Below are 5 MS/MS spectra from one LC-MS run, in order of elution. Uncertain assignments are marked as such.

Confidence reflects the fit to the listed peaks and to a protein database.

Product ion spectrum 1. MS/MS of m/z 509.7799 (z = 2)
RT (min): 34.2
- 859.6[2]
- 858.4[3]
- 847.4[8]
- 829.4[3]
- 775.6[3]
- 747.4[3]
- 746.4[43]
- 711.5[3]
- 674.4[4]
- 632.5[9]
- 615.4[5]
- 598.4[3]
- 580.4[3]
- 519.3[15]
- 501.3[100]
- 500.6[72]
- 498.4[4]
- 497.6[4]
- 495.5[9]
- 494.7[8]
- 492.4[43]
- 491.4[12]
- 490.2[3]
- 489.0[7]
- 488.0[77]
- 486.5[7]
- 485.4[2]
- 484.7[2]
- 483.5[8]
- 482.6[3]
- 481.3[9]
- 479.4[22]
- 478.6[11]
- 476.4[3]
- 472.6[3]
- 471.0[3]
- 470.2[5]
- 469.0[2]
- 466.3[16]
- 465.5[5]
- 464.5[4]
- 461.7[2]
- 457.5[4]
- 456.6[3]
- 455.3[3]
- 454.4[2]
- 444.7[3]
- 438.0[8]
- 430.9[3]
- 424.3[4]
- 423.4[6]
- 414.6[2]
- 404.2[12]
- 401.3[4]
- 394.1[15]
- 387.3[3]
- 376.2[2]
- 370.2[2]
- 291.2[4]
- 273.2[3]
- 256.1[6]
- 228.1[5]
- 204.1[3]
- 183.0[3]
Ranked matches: {"[Carbamyl]-KTNIDLSGK": "tentative", "K[Carbamyl]TNIDLSGK": "speculative"}
Interpreted peaks (first sequence):
- 859.6[2] <?>
- 858.4[3] <?>
- 847.4[8] <y8>
- 829.4[3] <y8-18>
- 775.6[3] <?>
- 747.4[3] <y7 iso1>
- 746.4[43] <y7>
- 711.5[3] <?>
- 674.4[4] <?>
- 632.5[9] <y6>
- 615.4[5] <?>
- 598.4[3] <?>
- 580.4[3] <?>
- 519.3[15] <y5>
- 501.3[100] <?>
- 500.6[72] <p-18^2>
- 498.4[4] <?>
- 497.6[4] <?>
- 495.5[9] <?>
- 494.7[8] <?>
- 492.4[43] <?>
- 491.4[12] <?>
- 490.2[3] <?>
- 489.0[7] <?>
- 488.0[77] <?>
- 486.5[7] <?>
- 485.4[2] <?>
- 484.7[2] <?>
- 483.5[8] <?>
- 482.6[3] <?>
- 481.3[9] <?>
- 479.4[22] <?>
- 478.6[11] <?>
- 476.4[3] <?>
- 472.6[3] <?>
- 471.0[3] <?>
- 470.2[5] <?>
- 469.0[2] <?>
- 466.3[16] <?>
- 465.5[5] <?>
- 464.5[4] <?>
- 461.7[2] <?>
- 457.5[4] <?>
- 456.6[3] <?>
- 455.3[3] <?>
- 454.4[2] <?>
- 444.7[3] <?>
- 438.0[8] <?>
- 430.9[3] <?>
- 424.3[4] <?>
- 423.4[6] <?>
- 414.6[2] <?>
- 404.2[12] <y4>
- 401.3[4] <?>
- 394.1[15] <?>
- 387.3[3] <?>
- 376.2[2] <?>
- 370.2[2] <b3-17>
- 291.2[4] <y3>
- 273.2[3] <?>
- 256.1[6] <b2-17>
- 228.1[5] <?>
- 204.1[3] <y2>
- 183.0[3] <?>

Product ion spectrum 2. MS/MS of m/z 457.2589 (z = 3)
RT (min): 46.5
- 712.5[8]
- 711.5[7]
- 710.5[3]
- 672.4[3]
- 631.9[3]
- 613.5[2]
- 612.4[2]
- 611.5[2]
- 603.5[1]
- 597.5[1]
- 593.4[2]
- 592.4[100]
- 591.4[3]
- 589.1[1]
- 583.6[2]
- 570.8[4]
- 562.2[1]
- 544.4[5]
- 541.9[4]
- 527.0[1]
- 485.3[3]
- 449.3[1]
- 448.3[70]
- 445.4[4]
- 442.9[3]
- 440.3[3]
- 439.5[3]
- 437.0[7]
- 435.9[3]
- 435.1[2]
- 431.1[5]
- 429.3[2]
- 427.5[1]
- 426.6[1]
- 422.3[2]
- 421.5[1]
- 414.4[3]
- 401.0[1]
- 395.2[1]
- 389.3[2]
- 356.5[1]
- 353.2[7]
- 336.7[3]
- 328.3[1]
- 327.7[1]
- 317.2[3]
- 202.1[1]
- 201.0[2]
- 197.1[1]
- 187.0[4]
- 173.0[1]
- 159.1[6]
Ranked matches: {"SVTLVHK[Carbamyl]GNIMK": "fair"}
Interpreted peaks:
- 712.5[8] <?>
- 711.5[7] <?>
- 710.5[3] <?>
- 672.4[3] <?>
- 631.9[3] <?>
- 613.5[2] <?>
- 612.4[2] <b11^2>
- 611.5[2] <?>
- 603.5[1] <?>
- 597.5[1] <?>
- 593.4[2] <?>
- 592.4[100] <y10^2>
- 591.4[3] <?>
- 589.1[1] <?>
- 583.6[2] <?>
- 570.8[4] <?>
- 562.2[1] <?>
- 544.4[5] <?>
- 541.9[4] <y9^2>
- 527.0[1] <?>
- 485.3[3] <y8^2>
- 449.3[1] <?>
- 448.3[70] <?>
- 445.4[4] <?>
- 442.9[3] <?>
- 440.3[3] <?>
- 439.5[3] <?>
- 437.0[7] <?>
- 435.9[3] <y7^2>
- 435.1[2] <?>
- 431.1[5] <?>
- 429.3[2] <?>
- 427.5[1] <?>
- 426.6[1] <?>
- 422.3[2] <?>
- 421.5[1] <?>
- 414.4[3] <?>
- 401.0[1] <?>
- 395.2[1] <?>
- 389.3[2] <?>
- 356.5[1] <?>
- 353.2[7] <?>
- 336.7[3] <?>
- 328.3[1] <?>
- 327.7[1] <?>
- 317.2[3] <?>
- 202.1[1] <?>
- 201.0[2] <?>
- 197.1[1] <?>
- 187.0[4] <b2>
- 173.0[1] <?>
- 159.1[6] <a2>

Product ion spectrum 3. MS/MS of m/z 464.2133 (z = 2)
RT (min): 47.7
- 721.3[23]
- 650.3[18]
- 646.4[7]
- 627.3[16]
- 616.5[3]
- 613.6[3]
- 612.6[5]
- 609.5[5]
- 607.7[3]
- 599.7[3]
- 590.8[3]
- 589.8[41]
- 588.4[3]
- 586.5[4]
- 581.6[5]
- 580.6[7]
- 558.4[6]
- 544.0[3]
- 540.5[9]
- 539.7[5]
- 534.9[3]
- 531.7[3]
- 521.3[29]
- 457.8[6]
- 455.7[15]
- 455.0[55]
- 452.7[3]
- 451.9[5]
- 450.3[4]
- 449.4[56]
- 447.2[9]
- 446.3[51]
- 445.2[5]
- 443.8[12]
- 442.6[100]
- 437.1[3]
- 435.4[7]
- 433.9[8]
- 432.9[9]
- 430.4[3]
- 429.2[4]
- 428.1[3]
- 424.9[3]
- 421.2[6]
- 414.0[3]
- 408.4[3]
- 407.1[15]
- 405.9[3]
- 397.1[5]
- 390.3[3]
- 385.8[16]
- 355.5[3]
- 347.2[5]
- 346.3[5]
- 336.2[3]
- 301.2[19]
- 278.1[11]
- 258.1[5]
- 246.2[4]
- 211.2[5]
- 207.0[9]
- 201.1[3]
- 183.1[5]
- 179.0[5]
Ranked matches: {"[Carbamyl]-YAEGYPGK": "good"}
Modified residues: carbamylation on the N-terminus | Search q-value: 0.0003
Interpreted peaks:
- 721.3[23] <y7>
- 650.3[18] <y6>
- 646.4[7] <?>
- 627.3[16] <b5>
- 616.5[3] <?>
- 613.6[3] <?>
- 612.6[5] <?>
- 609.5[5] <?>
- 607.7[3] <?>
- 599.7[3] <?>
- 590.8[3] <?>
- 589.8[41] <?>
- 588.4[3] <?>
- 586.5[4] <?>
- 581.6[5] <?>
- 580.6[7] <?>
- 558.4[6] <?>
- 544.0[3] <?>
- 540.5[9] <?>
- 539.7[5] <?>
- 534.9[3] <?>
- 531.7[3] <?>
- 521.3[29] <y5>
- 457.8[6] <?>
- 455.7[15] <?>
- 455.0[55] <p-18^2>
- 452.7[3] <?>
- 451.9[5] <?>
- 450.3[4] <?>
- 449.4[56] <?>
- 447.2[9] <?>
- 446.3[51] <?>
- 445.2[5] <?>
- 443.8[12] <?>
- 442.6[100] <?>
- 437.1[3] <?>
- 435.4[7] <?>
- 433.9[8] <?>
- 432.9[9] <?>
- 430.4[3] <?>
- 429.2[4] <?>
- 428.1[3] <?>
- 424.9[3] <?>
- 421.2[6] <?>
- 414.0[3] <?>
- 408.4[3] <?>
- 407.1[15] <b3>
- 405.9[3] <?>
- 397.1[5] <?>
- 390.3[3] <?>
- 385.8[16] <?>
- 355.5[3] <?>
- 347.2[5] <?>
- 346.3[5] <?>
- 336.2[3] <?>
- 301.2[19] <y3>
- 278.1[11] <b2>
- 258.1[5] <?>
- 246.2[4] <?>
- 211.2[5] <?>
- 207.0[9] <b1>
- 201.1[3] <?>
- 183.1[5] <?>
- 179.0[5] <a1>

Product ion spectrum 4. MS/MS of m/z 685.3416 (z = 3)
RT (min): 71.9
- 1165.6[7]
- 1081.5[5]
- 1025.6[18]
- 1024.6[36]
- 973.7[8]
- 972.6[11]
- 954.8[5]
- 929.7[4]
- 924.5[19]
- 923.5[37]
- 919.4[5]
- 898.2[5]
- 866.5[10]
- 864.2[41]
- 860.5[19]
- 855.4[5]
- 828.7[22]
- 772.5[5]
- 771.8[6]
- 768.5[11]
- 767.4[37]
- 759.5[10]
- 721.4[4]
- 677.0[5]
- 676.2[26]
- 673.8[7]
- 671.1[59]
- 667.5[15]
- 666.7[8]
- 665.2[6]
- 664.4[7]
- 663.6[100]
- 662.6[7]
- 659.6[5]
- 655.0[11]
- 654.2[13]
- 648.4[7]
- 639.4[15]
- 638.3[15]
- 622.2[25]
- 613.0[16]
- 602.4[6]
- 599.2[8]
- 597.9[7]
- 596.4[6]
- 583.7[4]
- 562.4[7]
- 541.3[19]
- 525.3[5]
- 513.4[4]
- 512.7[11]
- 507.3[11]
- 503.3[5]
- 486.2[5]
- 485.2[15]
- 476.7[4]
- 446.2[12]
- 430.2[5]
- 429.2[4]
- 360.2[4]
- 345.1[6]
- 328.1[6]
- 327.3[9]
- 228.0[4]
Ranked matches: {"[Carbamyl]-FHALTSHDEITYAHGALK": "fair"}
Interpreted peaks:
- 1165.6[7] <?>
- 1081.5[5] <b9>
- 1025.6[18] <?>
- 1024.6[36] <?>
- 973.7[8] <?>
- 972.6[11] <?>
- 954.8[5] <b17^2>
- 929.7[4] <?>
- 924.5[19] <?>
- 923.5[37] <y17-18^2>
- 919.4[5] <?>
- 898.2[5] <b16^2>
- 866.5[10] <?>
- 864.2[41] <y16^2>
- 860.5[19] <y8>
- 855.4[5] <?>
- 828.7[22] <y15^2>
- 772.5[5] <?>
- 771.8[6] <y14^2>
- 768.5[11] <?>
- 767.4[37] <?>
- 759.5[10] <y7>
- 721.4[4] <?>
- 677.0[5] <?>
- 676.2[26] <?>
- 673.8[7] <?>
- 671.1[59] <?>
- 667.5[15] <?>
- 666.7[8] <?>
- 665.2[6] <?>
- 664.4[7] <?>
- 663.6[100] <?>
- 662.6[7] <?>
- 659.6[5] <?>
- 655.0[11] <?>
- 654.2[13] <?>
- 648.4[7] <b11^2>
- 639.4[15] <b11-18^2>
- 638.3[15] <?>
- 622.2[25] <y17^3>
- 613.0[16] <?>
- 602.4[6] <?>
- 599.2[8] <b16^3>
- 597.9[7] <b10^2>
- 596.4[6] <y6>
- 583.7[4] <?>
- 562.4[7] <?>
- 541.3[19] <b9^2>
- 525.3[5] <y5>
- 513.4[4] <?>
- 512.7[11] <?>
- 507.3[11] <y5-18>
- 503.3[5] <?>
- 486.2[5] <?>
- 485.2[15] <?>
- 476.7[4] <?>
- 446.2[12] <?>
- 430.2[5] <?>
- 429.2[4] <?>
- 360.2[4] <?>
- 345.1[6] <?>
- 328.1[6] <?>
- 327.3[9] <?>
- 228.0[4] <?>

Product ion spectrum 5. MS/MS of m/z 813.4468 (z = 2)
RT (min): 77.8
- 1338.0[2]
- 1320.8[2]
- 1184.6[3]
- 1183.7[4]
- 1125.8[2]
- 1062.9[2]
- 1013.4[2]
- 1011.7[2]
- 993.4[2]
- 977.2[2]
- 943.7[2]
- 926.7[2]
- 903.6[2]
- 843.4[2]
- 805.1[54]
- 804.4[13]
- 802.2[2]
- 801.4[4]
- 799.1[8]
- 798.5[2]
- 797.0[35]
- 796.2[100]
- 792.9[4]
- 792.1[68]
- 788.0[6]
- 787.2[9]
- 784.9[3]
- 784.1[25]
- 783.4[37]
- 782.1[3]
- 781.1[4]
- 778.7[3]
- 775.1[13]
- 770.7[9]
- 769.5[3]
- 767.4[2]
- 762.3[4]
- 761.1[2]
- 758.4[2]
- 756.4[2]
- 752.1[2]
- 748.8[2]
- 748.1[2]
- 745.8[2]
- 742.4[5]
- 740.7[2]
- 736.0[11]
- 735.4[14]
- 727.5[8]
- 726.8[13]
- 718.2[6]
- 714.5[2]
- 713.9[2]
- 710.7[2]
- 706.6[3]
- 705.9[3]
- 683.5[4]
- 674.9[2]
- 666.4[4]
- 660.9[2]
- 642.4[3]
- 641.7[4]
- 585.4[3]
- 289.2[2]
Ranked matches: {"[Carbamyl]-LQRIERQLAGENR": "tentative"}
Interpreted peaks:
- 1338.0[2] <?>
- 1320.8[2] <?>
- 1184.6[3] <?>
- 1183.7[4] <?>
- 1125.8[2] <?>
- 1062.9[2] <?>
- 1013.4[2] <?>
- 1011.7[2] <?>
- 993.4[2] <?>
- 977.2[2] <?>
- 943.7[2] <?>
- 926.7[2] <?>
- 903.6[2] <?>
- 843.4[2] <?>
- 805.1[54] <?>
- 804.4[13] <p-18^2>
- 802.2[2] <?>
- 801.4[4] <?>
- 799.1[8] <?>
- 798.5[2] <?>
- 797.0[35] <?>
- 796.2[100] <?>
- 792.9[4] <?>
- 792.1[68] <?>
- 788.0[6] <?>
- 787.2[9] <y7>
- 784.9[3] <?>
- 784.1[25] <?>
- 783.4[37] <?>
- 782.1[3] <?>
- 781.1[4] <?>
- 778.7[3] <?>
- 775.1[13] <?>
- 770.7[9] <?>
- 769.5[3] <y7-18>
- 767.4[2] <?>
- 762.3[4] <?>
- 761.1[2] <?>
- 758.4[2] <?>
- 756.4[2] <?>
- 752.1[2] <?>
- 748.8[2] <?>
- 748.1[2] <?>
- 745.8[2] <?>
- 742.4[5] <?>
- 740.7[2] <?>
- 736.0[11] <?>
- 735.4[14] <y12^2>
- 727.5[8] <?>
- 726.8[13] <b12^2 or y12-18^2>
- 718.2[6] <?>
- 714.5[2] <?>
- 713.9[2] <?>
- 710.7[2] <?>
- 706.6[3] <?>
- 705.9[3] <?>
- 683.5[4] <b5>
- 674.9[2] <?>
- 666.4[4] <b5-17>
- 660.9[2] <?>
- 642.4[3] <y6-17>
- 641.7[4] <?>
- 585.4[3] <?>
- 289.2[2] <y2>

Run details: The specimen is from Bacillus subtilis subsp. subtilis str. 168. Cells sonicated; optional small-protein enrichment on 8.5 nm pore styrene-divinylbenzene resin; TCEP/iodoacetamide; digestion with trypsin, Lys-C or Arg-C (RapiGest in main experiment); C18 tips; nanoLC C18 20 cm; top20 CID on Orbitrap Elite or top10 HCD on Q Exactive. The sample: strain: 168 trp+; material: cells; extract: Lys-C digest; method: LTQ Orbitrap Elite, CID. Proteins were digested with trypsin. MS/MS fragmentation: CID. Fragment m/z values are accurate only to about 0.5.